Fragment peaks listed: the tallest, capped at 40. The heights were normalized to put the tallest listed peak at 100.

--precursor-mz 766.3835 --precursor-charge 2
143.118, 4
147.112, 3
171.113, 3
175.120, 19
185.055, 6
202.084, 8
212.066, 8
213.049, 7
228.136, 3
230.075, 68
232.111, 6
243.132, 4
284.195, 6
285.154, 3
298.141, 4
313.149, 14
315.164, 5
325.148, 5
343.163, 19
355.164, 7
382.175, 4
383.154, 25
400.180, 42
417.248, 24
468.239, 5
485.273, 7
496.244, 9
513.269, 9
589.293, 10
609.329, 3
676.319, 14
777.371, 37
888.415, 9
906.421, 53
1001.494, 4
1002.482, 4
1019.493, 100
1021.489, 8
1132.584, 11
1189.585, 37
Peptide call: DNLGIIETSGDIER
Confidence in the match: 0.99
PTMs: none
Elemental formula: C63H106N18O26
Error: -0.1 ppm
Bond coverage: 10 of 13
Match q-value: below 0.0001
Order taken from the database: D1-N2, G10-D11, I12-E13
Assigned peaks: 175.120: y1 | 417.248: y3 | 589.293: y5 | 676.319: y6 | 777.371: y7 | 906.421: y8 | 1019.493: y9 | 1132.584: y10 | 1189.585: y11 | 230.075: b2 | 343.163: b3 | 400.180: b4 | 513.269: b5 | 888.415: y8-H2O | 1001.494: y9-H2O | 1002.482: y9-NH3 | 212.066: b2-H2O | 213.049: b2-NH3 | 325.148: b3-H2O | 382.175: b4-H2O | 383.154: b4-NH3 | 496.244: b5-NH3 | 609.329: b6-NH3 | 202.084: a2 | 315.164: a3 | 485.273: a5 | 143.118: internal LG-CO | 171.113: internal LG | 228.136: internal NL | 243.132: internal IE | 284.195: internal LGI | 285.154: internal NLG

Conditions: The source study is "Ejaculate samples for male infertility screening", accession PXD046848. The sample was taken from Homo sapiens. The study compares the proteome of whole ejaculate with the proteomes of seminal plasma and spermatozoa separated from the same ejaculate. The aim is to judge whether ejaculate can serve as a simple specimen for protein markers of male fertility. Semen came from three healthy normozoospermic fertile donors; each fraction was measured by label-free shotgun proteomics with technical replicate injections. Sample details: material: spermatozoa; clinical group: healthy normozoospermic fertile. The proteins had been digested by trypsin. Instrument of acquisition: Q Exactive HF.